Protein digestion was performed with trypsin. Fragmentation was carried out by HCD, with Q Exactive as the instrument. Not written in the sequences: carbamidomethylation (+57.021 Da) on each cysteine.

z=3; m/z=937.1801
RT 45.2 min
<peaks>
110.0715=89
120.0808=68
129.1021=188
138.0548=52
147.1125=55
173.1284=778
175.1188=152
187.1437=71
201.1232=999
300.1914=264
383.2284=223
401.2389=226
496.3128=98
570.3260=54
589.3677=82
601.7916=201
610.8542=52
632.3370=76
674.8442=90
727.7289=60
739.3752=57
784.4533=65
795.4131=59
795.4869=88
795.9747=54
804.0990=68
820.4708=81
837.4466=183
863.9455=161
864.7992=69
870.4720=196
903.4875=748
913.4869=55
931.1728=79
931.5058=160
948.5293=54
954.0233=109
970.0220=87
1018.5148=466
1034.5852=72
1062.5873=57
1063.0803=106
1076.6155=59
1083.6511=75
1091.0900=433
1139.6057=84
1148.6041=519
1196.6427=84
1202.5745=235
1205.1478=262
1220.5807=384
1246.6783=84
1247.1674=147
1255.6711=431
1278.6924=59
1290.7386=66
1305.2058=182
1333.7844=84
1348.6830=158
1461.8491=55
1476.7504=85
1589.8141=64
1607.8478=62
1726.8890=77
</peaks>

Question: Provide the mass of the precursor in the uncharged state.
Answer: Subtract 1.00728 from the m/z and multiply the result by 3: 2808.518 Da.

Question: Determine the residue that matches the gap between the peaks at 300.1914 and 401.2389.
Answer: Peak-to-peak difference 101.0475; matches threonine (T), residue mass 101.0477.

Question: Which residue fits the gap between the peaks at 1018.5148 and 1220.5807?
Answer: Gap: 202.0659 | Match: tryptophan (W) with oxidation | Residue mass: 202.0742

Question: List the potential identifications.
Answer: SIVTLDGGKLVHLQKW[Oxidation]DGQETTLVR (prob. 0.90)

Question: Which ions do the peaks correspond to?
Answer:
110.0715	immonium H
173.1284	a2
175.1188	y1
201.1232	b2
300.1914	b3
383.2284	b4-H2O
401.2389	b4
496.3128	b5-H2O
589.3677	y5
601.7916	y10-H2O²⁺
610.8542	b12²⁺
674.8442	y11²⁺
795.4131	y13²⁺
837.4466	y22³⁺
863.9455	y14²⁺
870.4720	y23³⁺
903.4875	y8
913.4869	y15²⁺
931.1728	parent-H2O³⁺
931.5058	parent-NH3³⁺
954.0233	b17²⁺
970.0220	y16²⁺
1018.5148	y9
1062.5873	y18²⁺
1063.0803	y18²⁺ isotope
1091.0900	y19²⁺
1139.6057	y20-H2O²⁺
1148.6041	y20²⁺
1196.6427	y21-NH3²⁺
1202.5745	y10-H2O
1205.1478	y21²⁺
1220.5807	y10
1247.1674	y22-NH3²⁺
1255.6711	y22²⁺
1305.2058	y23²⁺
1333.7844	b13
1348.6830	y11
1461.8491	b14
1476.7504	y12
1589.8141	y13
1726.8890	y14